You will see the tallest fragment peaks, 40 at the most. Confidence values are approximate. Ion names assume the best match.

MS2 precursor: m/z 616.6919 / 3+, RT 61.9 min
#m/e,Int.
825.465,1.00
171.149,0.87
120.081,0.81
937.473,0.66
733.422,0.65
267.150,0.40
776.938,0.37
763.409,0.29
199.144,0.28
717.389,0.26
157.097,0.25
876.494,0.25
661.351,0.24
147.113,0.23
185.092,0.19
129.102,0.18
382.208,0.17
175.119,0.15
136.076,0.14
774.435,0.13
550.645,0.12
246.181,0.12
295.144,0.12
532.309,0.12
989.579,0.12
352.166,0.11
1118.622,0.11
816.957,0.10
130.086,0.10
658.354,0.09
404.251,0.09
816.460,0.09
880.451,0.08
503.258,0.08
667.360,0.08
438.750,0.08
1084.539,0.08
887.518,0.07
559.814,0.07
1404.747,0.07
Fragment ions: {"y1": 147.113, "y2": 246.181, "y4": 404.251, "y5": 532.309, "y6": 661.351, "y7": 774.435, "y8": 887.518, "y14^2": 776.938, "y15^2": 825.465, "y15^3": 550.645, "b2": 199.144, "y1-H2O": 129.102, "y1-NH3": 130.086, "y15-H2O^2": 816.460, "y15-NH3^2": 816.957, "a2": 171.149, "internal-PS-CO": 157.097, "internal-PS": 185.092}
Call: VVPSPRPLDIIEQSAVK, probability 0.99
Calculated monoisotopic mass: 1847.0516 Da; Precursor error: +1.2 ppm; Measured neutral mass: 1847.054 Da; Order taken from the database: S4-D9, S14-A15
Likely co-fragmented peptide: FFGYTINVDR (2+, m/z 616.31): y1 175.119, b2 295.144, b3 352.166, y4 503.258, y6 717.389, y7 880.451, y8 937.473, y9 1084.539

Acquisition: Protein digestion was performed with trypsin. Spectra from Orbitrap Exploris 480, fragmentation method HCD.